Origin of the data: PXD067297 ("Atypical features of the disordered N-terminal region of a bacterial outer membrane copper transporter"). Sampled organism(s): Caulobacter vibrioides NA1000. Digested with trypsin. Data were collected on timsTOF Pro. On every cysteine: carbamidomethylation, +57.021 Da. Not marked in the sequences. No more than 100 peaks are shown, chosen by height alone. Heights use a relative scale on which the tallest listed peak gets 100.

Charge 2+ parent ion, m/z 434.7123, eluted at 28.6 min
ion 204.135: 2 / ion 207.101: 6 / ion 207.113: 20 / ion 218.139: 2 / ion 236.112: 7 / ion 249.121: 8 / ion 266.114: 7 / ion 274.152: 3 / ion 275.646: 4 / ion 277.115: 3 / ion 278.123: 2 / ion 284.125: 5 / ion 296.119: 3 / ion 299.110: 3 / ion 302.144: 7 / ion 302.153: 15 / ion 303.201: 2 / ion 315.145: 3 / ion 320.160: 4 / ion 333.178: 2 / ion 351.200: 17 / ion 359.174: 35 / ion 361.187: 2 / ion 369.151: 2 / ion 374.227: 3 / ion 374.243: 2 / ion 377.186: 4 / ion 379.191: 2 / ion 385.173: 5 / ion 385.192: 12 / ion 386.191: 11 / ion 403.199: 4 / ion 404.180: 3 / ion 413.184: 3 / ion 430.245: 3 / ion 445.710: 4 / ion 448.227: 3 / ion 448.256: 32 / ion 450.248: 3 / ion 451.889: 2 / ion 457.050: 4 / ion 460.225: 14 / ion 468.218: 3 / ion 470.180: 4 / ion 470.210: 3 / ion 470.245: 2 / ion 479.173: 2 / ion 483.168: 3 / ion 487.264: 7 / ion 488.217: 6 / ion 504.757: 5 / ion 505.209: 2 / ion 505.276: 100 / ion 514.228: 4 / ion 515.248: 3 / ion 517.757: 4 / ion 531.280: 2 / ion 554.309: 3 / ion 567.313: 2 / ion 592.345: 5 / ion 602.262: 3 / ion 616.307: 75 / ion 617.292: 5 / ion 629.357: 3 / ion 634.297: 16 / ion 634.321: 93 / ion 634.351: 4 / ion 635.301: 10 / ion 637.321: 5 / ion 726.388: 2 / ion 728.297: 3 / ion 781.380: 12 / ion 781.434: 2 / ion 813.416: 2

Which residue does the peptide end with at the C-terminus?
The residue is lysine (K).

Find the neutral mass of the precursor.
By the relation M = (m/z − 1.00728) × 2, M is 867.410 Da.

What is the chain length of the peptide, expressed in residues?
It contains 8 residues.

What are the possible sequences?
{"SFEGPFGK": "firm, 99%"}

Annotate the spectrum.
204.135 = y(2) +GK | 351.200 = y(3) +F | 448.256 = y(4) +P | 505.276 = y(5) +G | 634.321 = y(6) +E | 781.380 = y(7) +F | 430.245 = y(4)-H2O | 616.307 = y(6)-H2O | 617.292 = y(6)-NH3 | 207.113 = a(2) | 266.114 = internal EGP-H2O | 284.125 = internal EGP | 302.153 = internal GPF | 359.174 = internal GPFG

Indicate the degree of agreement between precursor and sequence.
The m/z should be 434.7136 in theory, so the error is -3.0 ppm.

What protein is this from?
Cytochrome c1 (CCNA_00507, A0A0H3C704), residues 35 to 42.